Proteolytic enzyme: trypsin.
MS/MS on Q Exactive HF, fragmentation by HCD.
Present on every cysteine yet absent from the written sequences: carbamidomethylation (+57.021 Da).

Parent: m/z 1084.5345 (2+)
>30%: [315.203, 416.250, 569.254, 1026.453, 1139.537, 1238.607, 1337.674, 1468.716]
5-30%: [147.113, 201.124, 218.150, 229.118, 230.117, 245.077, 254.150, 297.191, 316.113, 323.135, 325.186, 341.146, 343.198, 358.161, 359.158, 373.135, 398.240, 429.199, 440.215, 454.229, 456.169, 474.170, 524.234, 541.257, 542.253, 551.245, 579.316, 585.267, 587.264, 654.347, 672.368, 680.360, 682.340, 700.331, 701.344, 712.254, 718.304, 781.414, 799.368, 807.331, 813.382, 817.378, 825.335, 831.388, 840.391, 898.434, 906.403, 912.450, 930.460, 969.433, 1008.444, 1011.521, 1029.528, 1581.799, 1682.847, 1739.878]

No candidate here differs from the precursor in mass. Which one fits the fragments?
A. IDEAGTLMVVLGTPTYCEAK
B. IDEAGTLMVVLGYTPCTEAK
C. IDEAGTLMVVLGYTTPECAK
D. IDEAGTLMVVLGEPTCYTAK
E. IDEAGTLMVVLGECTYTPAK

E fits best. In terms of matched b and y ions, the counts are 18 for A, 18 for B, 18 for C, 19 for D and 23 for E.

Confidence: very strong, 99%
Fragment ions:
147.11	y1
218.15	y2
315.20	y3
416.25	y4
579.32	y5
680.36	y6
840.39	y7
969.43	y8
1026.45	y9
1139.54	y10
1238.61	y11
1337.67	y12
1468.72	y13
1581.80	y14
1682.85	y15
1739.88	y16
229.12	b2
358.16	b3
429.20	b4
587.26	b6
831.39	b8
930.46	b9
1029.53	b10
297.19	y3-H2O
398.24	y4-H2O
1008.44	y9-H2O
569.25	b6-H2O
682.34	b7-H2O
813.38	b8-H2O
912.45	b9-H2O
1011.52	b10-H2O
201.12	a2
245.08	int(DE)
316.11	int(DEA)
343.20	int(AGTL)
359.16	int(EAGT)
373.14	int(DEAG)